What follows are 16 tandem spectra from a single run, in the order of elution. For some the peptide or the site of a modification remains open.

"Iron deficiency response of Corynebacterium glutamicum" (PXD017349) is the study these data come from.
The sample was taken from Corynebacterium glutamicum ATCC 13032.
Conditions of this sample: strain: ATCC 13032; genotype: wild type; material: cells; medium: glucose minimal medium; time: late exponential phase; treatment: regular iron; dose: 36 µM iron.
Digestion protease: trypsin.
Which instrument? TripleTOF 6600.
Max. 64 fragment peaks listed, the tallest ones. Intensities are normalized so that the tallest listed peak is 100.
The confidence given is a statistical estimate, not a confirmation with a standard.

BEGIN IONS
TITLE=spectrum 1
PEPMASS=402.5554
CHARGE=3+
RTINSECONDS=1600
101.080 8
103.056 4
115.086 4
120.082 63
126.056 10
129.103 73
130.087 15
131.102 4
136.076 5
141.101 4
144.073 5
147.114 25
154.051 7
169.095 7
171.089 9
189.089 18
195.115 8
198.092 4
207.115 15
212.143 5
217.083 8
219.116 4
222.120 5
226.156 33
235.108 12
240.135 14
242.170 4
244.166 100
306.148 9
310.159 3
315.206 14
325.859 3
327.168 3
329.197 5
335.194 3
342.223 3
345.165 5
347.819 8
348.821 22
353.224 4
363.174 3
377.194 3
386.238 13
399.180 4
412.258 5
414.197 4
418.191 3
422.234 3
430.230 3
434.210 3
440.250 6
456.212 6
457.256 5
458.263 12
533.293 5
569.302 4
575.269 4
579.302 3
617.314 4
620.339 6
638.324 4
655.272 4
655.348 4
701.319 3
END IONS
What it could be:
#1 SEKLQSFAAPK | 0.99
Assignments: 244.166 [y2] | 129.103 [y1-H2O] | 120.082 [Imm-F] | 226.156 [y2-H2O] | 147.114 [y1] | 189.089 [a2] | 130.087 [y1-NH3] | 207.115 [int SF-CO] | 240.135 [int AAP] | 315.206 [y3] | 386.238 [y4] | 235.108 [int SF] | 458.263 [b4] | 306.148 [int SFA] | 217.083 [b2] | 440.250 [b4-H2O] | 620.339 [y6] | 569.302 [b5-NH3] | 655.348 [b6-H2O] | 219.116 [int FA] | 327.168 [b3-H2O] | 422.234 [y8-H2O^2]

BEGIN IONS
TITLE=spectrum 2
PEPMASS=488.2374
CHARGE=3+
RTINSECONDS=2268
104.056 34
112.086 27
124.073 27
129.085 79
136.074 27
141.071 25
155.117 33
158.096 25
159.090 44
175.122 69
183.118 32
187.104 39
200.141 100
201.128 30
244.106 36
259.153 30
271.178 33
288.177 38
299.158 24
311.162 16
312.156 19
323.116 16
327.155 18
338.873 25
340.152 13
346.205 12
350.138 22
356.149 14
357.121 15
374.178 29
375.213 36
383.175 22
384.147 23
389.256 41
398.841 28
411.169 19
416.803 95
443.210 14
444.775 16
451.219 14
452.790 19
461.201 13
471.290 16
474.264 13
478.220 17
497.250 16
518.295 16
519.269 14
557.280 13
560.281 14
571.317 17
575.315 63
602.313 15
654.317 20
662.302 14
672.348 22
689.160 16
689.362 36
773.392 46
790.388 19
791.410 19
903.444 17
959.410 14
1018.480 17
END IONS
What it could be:
#1 AGGLEGGMTNGETLR | 0.90
Assignments: 175.122 [y1] | 575.315 [y5] | 773.392 [y7-NH3] | 389.256 [y3] | 689.362 [y6] | 104.056 [Imm-M] | 271.178 [y2-NH3] | 112.086 [Imm-R-NH3] | 158.096 [a3] | 672.348 [y6-NH3] | 1018.480 [y10-NH3] | 903.444 [y8-H2O] | 518.295 [y4]

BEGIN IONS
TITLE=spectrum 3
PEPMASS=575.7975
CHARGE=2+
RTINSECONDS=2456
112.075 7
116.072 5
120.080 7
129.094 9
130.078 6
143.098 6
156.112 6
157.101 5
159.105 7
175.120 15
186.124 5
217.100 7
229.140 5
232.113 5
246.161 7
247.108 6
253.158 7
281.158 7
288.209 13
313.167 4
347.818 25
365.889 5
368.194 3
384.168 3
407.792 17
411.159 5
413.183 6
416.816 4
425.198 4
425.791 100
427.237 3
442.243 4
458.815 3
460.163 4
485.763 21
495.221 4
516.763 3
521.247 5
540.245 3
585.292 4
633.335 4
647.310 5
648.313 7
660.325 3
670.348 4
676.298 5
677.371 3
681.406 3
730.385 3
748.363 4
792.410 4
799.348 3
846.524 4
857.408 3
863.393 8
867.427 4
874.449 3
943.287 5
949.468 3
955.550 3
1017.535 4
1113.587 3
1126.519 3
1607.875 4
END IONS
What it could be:
#1 TDFLRDDIR | 0.50
Assignments: 175.120 [y1] | 863.393 [b7] | 120.080 [Imm-F] | 633.335 [b5] | 748.363 [b6] | 516.763 [y8-NH3^2]

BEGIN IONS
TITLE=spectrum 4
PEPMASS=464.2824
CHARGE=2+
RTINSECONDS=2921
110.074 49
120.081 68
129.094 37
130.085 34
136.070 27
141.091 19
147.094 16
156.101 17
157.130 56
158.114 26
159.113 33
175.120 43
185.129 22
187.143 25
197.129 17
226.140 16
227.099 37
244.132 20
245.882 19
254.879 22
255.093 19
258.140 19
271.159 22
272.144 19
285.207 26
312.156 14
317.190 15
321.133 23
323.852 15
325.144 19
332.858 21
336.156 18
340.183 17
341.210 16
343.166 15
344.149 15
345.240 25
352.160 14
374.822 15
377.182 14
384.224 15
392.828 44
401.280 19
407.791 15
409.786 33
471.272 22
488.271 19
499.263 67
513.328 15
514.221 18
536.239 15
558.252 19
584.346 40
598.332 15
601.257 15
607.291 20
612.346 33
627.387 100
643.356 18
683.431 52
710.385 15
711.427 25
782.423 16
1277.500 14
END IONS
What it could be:
#1 INDRIVVV | 0.25
Assignments: 499.263 [b4] | 612.346 [b5] | 711.427 [b6] | 325.144 [b3-H2O] | 343.166 [b3]

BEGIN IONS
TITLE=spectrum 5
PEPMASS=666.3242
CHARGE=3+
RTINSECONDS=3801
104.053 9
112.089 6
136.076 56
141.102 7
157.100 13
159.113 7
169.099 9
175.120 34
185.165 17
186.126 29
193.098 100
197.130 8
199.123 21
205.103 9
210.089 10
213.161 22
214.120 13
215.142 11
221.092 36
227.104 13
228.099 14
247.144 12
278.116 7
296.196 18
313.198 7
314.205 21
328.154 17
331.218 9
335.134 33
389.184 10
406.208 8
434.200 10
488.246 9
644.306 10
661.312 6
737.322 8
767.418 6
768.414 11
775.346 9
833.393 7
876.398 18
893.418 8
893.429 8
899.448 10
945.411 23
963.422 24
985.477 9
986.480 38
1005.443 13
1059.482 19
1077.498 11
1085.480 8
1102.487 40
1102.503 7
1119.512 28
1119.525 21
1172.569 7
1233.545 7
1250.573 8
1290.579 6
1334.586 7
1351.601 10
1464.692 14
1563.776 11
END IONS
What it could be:
#1 GYNVVLTMPETMSNERR | 0.99
Assignments: 193.098 [a2] | 136.076 [Imm-Y] | 1102.487 [y9-NH3] | 221.092 [b2] | 175.120 [y1] | 335.134 [b3] | 186.126 [int NV-CO] | 213.161 [int VL] | 314.205 [int VLT] | 1119.525 [y9] | 296.196 [int VLT-H2O] | 876.398 [y7-NH3] | 185.165 [int VL-CO] | 1464.692 [y12] | 1005.443 [y8-NH3] | 227.104 [int PE] | 214.120 [int NV] | 215.142 [int LT] | 1563.776 [y13] | 1351.601 [y11] | 434.200 [b4] | 644.306 [y5-NH3] | 104.053 [Imm-M] | 775.346 [y6-NH3] | 331.218 [y2] | 1250.573 [y10] | 406.208 [a4] | 197.130 [int LT-H2O] | 893.429 [y7] | 278.116 [int YN] | 1233.545 [y10-NH3] | 1334.586 [y11-NH3]

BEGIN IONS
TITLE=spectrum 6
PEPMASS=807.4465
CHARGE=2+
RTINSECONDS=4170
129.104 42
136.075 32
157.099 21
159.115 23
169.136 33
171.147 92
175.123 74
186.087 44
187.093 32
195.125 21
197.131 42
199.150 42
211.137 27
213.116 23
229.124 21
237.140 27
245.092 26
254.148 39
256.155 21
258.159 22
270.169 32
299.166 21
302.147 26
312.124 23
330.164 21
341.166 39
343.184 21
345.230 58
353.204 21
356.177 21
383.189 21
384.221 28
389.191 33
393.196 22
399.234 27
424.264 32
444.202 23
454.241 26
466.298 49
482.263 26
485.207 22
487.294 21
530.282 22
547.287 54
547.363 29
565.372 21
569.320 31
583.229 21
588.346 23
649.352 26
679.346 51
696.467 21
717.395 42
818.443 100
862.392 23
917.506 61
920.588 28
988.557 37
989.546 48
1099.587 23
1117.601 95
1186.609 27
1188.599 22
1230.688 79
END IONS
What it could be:
#1 VVGQLEAVTAVSDAVR | 0.99
Assignments: 818.443 [y8] | 1117.601 [y11] | 171.147 [a2] | 1230.688 [y12] | 175.123 [y1] | 917.506 [y9] | 345.230 [y3] | 547.287 [y5] | 717.395 [y7] | 988.557 [y10] | 384.221 [b4] | 1099.587 [y11-H2O]

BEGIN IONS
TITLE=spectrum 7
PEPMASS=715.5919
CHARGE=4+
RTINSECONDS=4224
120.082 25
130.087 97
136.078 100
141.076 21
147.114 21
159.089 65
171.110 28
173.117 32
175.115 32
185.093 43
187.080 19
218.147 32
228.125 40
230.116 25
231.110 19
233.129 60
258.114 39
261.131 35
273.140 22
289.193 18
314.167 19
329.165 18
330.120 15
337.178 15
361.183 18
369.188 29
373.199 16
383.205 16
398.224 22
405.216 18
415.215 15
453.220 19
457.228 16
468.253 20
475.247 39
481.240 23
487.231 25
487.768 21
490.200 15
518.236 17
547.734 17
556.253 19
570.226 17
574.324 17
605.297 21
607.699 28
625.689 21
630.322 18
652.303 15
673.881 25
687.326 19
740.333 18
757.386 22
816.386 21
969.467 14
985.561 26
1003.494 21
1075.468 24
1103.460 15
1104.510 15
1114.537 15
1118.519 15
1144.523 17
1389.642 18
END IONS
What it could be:
#1 TTASSSALYNWAEAREEASPYVADAAK | 0.60
Assignments: 136.078 [Imm-Y] | 130.087 [y1-NH3] | 159.089 [Imm-W] | 185.093 [b2-H2O] | 475.247 [y5] | 218.147 [y2] | 369.188 [y7^2] | 147.114 [y1] | 1389.642 [y13-NH3] | 574.324 [y6] | 1104.510 [y11-NH3] | 1118.519 [y20-H2O^2]

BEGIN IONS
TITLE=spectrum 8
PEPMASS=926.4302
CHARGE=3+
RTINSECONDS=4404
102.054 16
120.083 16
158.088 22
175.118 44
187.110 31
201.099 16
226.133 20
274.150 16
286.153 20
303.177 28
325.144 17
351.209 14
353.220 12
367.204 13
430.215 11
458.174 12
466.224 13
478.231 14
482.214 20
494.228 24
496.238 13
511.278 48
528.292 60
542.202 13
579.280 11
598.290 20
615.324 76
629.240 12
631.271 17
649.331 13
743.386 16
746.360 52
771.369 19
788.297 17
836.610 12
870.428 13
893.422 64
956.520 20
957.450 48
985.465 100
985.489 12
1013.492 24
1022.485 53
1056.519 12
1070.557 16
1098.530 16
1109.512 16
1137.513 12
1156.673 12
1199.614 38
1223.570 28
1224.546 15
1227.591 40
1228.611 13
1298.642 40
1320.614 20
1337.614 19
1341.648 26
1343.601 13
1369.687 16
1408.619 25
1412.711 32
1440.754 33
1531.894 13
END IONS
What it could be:
#1 DVEERLNELEAAANNSEFMSPQQR | 0.99
Assignments: 985.465 [b8] | 615.324 [y5] | 893.422 [y7] | 528.292 [y4] | 1022.485 [y8] | 746.360 [y6] | 175.118 [y1] | 1227.591 [b10] | 1298.642 [b11] | 187.110 [a2] | 303.177 [y2] | 1223.570 [y10] | 1408.619 [y12] | 286.153 [y2-NH3] | 598.290 [y5-NH3] | 1337.614 [y11] | 102.054 [Imm-E] | 120.083 [Imm-F] | 1070.557 [a9] | 1098.530 [b9] | 1109.512 [y9] | 1369.687 [b12]

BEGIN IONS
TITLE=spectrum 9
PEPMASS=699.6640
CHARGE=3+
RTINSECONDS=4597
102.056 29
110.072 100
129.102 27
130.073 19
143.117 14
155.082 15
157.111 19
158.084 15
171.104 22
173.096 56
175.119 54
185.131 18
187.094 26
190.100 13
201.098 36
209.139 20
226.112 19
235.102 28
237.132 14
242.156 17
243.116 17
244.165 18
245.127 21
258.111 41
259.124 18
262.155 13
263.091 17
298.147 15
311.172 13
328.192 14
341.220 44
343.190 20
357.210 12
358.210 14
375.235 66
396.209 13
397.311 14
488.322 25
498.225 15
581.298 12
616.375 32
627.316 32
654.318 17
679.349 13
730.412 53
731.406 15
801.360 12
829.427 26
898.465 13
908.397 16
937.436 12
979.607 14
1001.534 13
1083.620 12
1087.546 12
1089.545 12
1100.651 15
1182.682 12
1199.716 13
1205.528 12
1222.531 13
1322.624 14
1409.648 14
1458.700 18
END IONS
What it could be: no reliable match
Some peaks fit a peptide that may have been co-isolated: AEGLSSIKEFEEHHVVATVNQLLSR, 4+, precursor 699.12. Ions: 175.119 [y1] | 258.111 [b3] | 375.235 [y3] | 488.322 [y4] | 616.375 [y5] | 1199.716 [y11]

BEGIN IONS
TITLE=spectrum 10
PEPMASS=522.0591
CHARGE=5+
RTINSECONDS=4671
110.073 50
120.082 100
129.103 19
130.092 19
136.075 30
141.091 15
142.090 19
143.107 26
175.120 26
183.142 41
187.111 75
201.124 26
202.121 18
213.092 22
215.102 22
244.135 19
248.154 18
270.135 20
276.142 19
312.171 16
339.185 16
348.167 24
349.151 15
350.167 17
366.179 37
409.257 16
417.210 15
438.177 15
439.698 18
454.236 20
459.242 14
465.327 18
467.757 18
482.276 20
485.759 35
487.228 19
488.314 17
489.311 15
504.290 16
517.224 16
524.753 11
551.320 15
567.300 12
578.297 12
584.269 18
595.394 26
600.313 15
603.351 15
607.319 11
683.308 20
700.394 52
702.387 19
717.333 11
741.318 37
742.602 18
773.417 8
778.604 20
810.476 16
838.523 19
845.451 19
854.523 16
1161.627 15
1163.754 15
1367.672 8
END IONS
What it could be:
#1 DIHPDYHAVVFQDAGTGFQFLTK | 0.60
Assignments: 120.082 [Imm-F] | 110.073 [Imm-H] | 741.318 [b6] | 366.179 [b3] | 136.075 [Imm-Y] | 201.124 [a2] | 348.167 [b3-H2O] | 129.103 [y1-H2O] | 439.698 [b7^2] | 350.167 [b9^3] | 524.753 [b9^2]

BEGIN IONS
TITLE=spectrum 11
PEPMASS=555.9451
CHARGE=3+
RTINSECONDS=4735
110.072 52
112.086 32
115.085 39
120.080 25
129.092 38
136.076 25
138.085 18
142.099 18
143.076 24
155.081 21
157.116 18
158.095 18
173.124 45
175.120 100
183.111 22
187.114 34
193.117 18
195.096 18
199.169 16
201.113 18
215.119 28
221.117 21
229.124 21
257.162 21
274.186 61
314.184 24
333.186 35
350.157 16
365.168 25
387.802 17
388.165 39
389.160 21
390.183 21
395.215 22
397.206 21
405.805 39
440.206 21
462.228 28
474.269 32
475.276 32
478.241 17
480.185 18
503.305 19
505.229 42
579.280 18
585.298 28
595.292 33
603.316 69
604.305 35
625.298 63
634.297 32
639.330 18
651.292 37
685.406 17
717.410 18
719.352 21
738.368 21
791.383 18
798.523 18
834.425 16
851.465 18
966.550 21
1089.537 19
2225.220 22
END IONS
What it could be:
#1 AAANDLGAMLIYEASR | 0.90
Assignments: 175.120 [y1] | 603.316 [y11-H2O^2] | 625.298 [y5] | 115.085 [a2] | 333.186 [y3] | 595.292 [b7-H2O] | 112.086 [Imm-R-NH3] | 462.228 [y4] | 136.076 [Imm-Y] | 738.368 [y6] | 158.095 [y1-NH3] | 851.465 [y7] | 834.425 [y7-NH3]

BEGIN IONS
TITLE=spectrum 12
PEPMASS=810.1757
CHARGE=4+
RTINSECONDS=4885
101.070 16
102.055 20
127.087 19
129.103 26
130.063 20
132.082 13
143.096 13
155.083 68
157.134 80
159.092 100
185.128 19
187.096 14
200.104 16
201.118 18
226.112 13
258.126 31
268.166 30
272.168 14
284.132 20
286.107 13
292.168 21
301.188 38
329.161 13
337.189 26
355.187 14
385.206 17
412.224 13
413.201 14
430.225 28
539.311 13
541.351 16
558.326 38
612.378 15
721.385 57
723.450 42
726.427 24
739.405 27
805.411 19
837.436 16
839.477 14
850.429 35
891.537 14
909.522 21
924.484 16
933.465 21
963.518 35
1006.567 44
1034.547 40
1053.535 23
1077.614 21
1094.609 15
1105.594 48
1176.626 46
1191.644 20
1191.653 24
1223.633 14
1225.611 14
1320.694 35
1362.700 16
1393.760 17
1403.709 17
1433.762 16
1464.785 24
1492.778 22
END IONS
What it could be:
#1 AIPGLSVLRPADANETAQAWAAALEYKEGPK | 0.90
Assignments: 159.092 [Imm-W] | 157.134 [a2] | 721.385 [y6] | 1105.594 [y10] | 1176.626 [y11] | 1034.547 [y9] | 558.326 [y5] | 301.188 [y3] | 963.518 [y8] | 850.429 [y7] | 268.166 [int IPG] | 430.225 [y4] | 129.103 [y1-H2O] | 102.055 [Imm-E] | 185.128 [b2] | 385.206 [int AALE] | 1362.700 [y12] | 101.070 [Imm-Q] | 1433.762 [y13] | 413.201 [y4-NH3] | 539.311 [b6] | 329.161 [int AWA] | 412.224 [y4-H2O]

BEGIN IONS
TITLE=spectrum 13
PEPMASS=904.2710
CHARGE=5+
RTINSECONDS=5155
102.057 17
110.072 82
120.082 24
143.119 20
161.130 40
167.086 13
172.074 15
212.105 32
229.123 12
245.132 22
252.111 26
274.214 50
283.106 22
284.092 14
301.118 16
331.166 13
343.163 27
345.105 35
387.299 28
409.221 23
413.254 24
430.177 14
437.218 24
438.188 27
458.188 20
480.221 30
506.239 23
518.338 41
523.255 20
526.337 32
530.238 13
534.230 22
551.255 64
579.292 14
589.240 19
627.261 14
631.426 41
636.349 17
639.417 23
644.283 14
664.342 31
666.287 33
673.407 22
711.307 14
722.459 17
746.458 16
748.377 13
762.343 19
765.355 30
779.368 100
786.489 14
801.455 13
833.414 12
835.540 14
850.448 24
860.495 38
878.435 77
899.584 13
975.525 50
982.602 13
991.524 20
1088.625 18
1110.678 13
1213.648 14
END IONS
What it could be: no peptide assigned

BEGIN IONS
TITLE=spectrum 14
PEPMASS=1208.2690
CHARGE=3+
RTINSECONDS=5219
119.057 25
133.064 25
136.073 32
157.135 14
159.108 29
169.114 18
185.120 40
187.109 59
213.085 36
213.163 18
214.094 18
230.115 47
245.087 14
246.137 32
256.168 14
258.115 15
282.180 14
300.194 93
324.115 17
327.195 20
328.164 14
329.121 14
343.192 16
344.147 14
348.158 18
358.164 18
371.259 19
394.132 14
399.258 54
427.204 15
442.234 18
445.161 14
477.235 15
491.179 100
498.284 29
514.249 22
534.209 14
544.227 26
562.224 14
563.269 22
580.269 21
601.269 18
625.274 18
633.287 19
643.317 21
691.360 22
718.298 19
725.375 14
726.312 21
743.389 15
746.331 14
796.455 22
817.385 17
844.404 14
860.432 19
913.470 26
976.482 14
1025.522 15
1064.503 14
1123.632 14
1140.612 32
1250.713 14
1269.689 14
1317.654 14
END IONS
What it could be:
#1 SVIVVDENGKVAYTQLVDEISTEPDYDAALAALN | 0.45
Assignments: 491.179 [int PDYD] | 300.194 [b3] | 187.109 [b2] | 399.258 [b4] | 136.073 [Imm-Y] | 1140.612 [b11] | 913.470 [b9] | 358.164 [int DEI] | 256.168 [int AAL] | 282.180 [b3-H2O] | 344.147 [int VDE]

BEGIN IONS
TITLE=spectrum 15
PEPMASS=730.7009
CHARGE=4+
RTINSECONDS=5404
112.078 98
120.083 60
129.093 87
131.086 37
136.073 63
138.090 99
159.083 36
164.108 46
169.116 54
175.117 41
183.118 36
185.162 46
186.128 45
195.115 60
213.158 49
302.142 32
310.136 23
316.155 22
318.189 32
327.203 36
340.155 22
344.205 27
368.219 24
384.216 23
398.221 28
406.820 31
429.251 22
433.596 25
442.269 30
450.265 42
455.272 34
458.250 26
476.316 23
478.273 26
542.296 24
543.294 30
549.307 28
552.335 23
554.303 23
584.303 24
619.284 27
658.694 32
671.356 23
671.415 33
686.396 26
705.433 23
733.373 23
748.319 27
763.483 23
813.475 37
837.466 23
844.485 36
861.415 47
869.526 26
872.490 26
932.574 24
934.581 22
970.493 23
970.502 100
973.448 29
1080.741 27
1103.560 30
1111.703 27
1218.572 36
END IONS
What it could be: unassigned

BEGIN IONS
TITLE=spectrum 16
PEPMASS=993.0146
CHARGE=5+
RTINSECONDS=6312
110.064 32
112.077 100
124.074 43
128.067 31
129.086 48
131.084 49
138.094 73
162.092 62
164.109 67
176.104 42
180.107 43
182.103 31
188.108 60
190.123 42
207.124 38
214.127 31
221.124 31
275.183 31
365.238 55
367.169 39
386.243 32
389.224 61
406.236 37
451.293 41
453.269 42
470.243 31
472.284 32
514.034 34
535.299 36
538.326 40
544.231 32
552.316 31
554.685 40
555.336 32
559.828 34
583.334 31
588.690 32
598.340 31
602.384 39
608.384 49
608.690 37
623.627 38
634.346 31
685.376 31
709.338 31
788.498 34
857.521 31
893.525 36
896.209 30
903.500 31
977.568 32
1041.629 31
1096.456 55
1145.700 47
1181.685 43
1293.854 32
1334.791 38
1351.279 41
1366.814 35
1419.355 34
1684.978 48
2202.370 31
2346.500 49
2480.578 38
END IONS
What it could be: no reliable match